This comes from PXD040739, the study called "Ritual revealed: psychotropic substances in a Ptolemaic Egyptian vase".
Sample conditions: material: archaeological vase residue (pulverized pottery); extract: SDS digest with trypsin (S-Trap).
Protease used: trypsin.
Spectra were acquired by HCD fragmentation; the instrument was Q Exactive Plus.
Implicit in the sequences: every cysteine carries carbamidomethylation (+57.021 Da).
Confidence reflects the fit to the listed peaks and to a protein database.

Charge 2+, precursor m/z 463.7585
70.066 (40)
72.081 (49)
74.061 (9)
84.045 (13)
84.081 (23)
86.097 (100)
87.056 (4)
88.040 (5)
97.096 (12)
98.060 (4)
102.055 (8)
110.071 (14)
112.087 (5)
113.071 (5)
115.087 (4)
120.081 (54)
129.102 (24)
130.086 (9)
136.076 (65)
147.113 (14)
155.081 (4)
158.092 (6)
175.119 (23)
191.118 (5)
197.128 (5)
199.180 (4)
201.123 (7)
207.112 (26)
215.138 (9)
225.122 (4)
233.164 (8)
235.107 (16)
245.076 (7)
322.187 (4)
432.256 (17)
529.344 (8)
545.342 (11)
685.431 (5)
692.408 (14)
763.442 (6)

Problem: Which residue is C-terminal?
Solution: Arginine, R.

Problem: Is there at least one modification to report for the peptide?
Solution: No, nothing to report.

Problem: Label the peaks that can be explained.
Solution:
y1: 175.12
y4: 432.26
y5: 545.34
y6: 692.41
y7: 763.44
b2: 235.11
y1-NH3: 158.09
a2: 207.11
int SL: 201.12
imm(L/I): 86.10
imm(R-NH3): 112.09
imm(F): 120.08
imm(Y): 136.08

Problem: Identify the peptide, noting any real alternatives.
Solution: YAFLGSLR (prob. 0.99)

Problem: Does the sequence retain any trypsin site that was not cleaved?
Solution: No missed cleavages.

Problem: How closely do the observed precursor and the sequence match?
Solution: Calculation gives m/z 463.7584, hence an error of +0.3 ppm.

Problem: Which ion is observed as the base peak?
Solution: m/z 86.097 represents imm(L/I), namely the immonium ion of leucine or isoleucine.

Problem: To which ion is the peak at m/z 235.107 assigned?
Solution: m/z 235.107: b2, the first 2 residues (YA), charge 1+.